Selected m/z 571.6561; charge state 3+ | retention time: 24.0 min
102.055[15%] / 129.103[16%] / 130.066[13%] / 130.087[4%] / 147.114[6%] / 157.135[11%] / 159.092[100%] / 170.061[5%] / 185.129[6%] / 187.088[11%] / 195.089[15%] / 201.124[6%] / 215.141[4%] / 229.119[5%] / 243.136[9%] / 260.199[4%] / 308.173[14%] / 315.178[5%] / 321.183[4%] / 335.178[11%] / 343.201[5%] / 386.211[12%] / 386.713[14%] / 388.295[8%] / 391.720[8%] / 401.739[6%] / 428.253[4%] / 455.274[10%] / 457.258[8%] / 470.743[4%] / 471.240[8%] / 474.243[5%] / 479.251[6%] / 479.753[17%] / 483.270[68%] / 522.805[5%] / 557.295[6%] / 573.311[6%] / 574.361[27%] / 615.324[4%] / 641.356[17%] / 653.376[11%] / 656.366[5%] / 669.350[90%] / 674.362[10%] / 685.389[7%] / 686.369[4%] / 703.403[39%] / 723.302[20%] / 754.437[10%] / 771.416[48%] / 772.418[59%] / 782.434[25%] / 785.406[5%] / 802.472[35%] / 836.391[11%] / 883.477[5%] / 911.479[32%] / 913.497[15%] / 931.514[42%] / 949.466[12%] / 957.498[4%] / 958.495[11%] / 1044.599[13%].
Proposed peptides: {"RGTPAWLEVEGEKLK": "90%"}
Molecular formula: C77H125N21O23
Precursor error: +12.1 ppm
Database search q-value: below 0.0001
Residues the ladder does not order: R1-T3, P4-A5, G11-E12
Annotation:
159.092 → immonium W
669.350 → b6
483.270 → b5
931.514 → y8
703.403 → y6
802.472 → y7
911.479 → b8
574.361 → y5
782.434 → b7
641.356 → a6
129.103 → y1-H2O
913.497 → y8-H2O
102.055 → immonium E
1044.599 → y9
335.178 → b6^2
455.274 → a5
754.437 → a7
243.136 → internal LE
391.720 → b7^2
457.258 → y8-H2O^2
388.295 → y3
685.389 → y6-H2O
201.124 → internal EV-CO
401.739 → y7^2
147.114 → y1
522.805 → y9^2
315.178 → b3
343.201 → y6-H2O^2
229.119 → internal EV
260.199 → y2
130.087 → y1-NH3
215.141 → internal LE-CO
428.253 → internal GEKL
686.369 → y6-NH3
Likely also present: AIWPTVQGNR, 2+, precursor 571.31. Ions: b2 185.129, y4 474.243, y5 573.311, y6 674.362, y7 771.416, y8 957.498

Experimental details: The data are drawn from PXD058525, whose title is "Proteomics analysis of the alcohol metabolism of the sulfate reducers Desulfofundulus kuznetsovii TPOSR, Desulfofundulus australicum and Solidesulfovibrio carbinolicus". Conditions of this sample: material: cells; genotype: wild type; treatment: electron donor: ethanol; dose: 20 mM; medium: sulfate basal medium with cobalt and vitamin B12; time: mid-exponential phase. The digestion used trypsin. The measurements used Orbitrap Exploris 480 as the mass spectrometer and HCD for fragmentation.